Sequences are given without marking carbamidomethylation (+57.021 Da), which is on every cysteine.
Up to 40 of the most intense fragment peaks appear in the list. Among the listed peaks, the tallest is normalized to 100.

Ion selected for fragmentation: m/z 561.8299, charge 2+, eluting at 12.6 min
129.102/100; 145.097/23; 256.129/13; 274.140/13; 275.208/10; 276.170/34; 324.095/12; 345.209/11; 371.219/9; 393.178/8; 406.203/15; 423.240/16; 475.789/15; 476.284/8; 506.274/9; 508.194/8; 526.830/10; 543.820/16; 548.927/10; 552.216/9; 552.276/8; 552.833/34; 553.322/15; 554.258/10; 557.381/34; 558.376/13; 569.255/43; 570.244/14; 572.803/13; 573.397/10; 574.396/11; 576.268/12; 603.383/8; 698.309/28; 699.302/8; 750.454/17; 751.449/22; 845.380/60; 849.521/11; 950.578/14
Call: ATTVFNTLKK, probability 0.99
Elemental formula: C51H87N13O15
Monoisotopic mass: 1121.6445 Da
Precursor error: +0.7 ppm
Backbone bonds with an ion: 5 of 9
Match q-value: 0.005
Neutral mass: 1121.645 Da
Order not fixed by the main ion series: A1-T2, N6-L8
Peak labels: 129.102 is y1-H2O, 145.097 is a2, 256.129 is b3-H2O, 274.140 is b3, 275.208 is y2, 475.789 is y8²⁺, 553.322 is parent-NH3²⁺, 603.383 is y5, 750.454 is y6, 849.521 is y7

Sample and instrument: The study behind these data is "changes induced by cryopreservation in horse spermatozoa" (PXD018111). Sampled organism(s): Equus caballus. Recorded for this sample: material: spermatozoa; method: UHPLC-Q-TOF MS/MS, positive mode. The protease used was trypsin. Ion dissociation was performed by CID.